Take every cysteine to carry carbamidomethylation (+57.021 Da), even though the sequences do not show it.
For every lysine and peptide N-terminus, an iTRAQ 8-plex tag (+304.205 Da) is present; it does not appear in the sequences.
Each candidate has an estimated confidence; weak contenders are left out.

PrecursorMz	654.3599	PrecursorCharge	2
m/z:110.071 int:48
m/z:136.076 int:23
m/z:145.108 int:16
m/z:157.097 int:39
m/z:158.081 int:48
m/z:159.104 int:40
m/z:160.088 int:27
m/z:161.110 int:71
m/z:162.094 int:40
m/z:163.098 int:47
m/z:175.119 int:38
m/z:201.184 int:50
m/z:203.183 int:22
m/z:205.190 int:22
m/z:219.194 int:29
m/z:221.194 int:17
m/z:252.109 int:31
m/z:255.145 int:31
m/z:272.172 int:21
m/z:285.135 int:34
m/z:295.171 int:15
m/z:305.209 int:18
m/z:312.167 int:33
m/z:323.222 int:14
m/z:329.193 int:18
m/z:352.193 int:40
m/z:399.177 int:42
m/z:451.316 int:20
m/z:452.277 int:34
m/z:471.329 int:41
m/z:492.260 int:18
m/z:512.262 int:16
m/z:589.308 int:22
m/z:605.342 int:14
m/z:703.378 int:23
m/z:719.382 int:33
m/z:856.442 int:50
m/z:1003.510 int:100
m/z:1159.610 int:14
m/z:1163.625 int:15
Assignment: FHNIYGPR (high)
Chemical formula: C54[13C]7H90N17[15N]O14 | Matched intensity: 30% | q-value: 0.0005 | Source protein: NAD-dependent epimerase/dehydratase domain-containing protein (PTTT1_LOCUS29762, A0A8J9TFB8) | Residues: 187-194 | Organism: Phaeodactylum tricornutum | Stretches of unproven order: none
Fragment ions:
175.119 y1
272.172 y2
329.193 y3
492.260 y4
605.342 y5
719.382 y6
856.442 y7
452.277 b1
703.378 b3
255.145 y2-17
312.167 y3-17
110.071 immonium H
136.076 immonium Y

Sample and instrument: Source species: Phaeodactylum tricornutum. Recorded for this sample: material: cells. Proteolysis: trypsin. Spectra were acquired on LTQ Orbitrap Velos.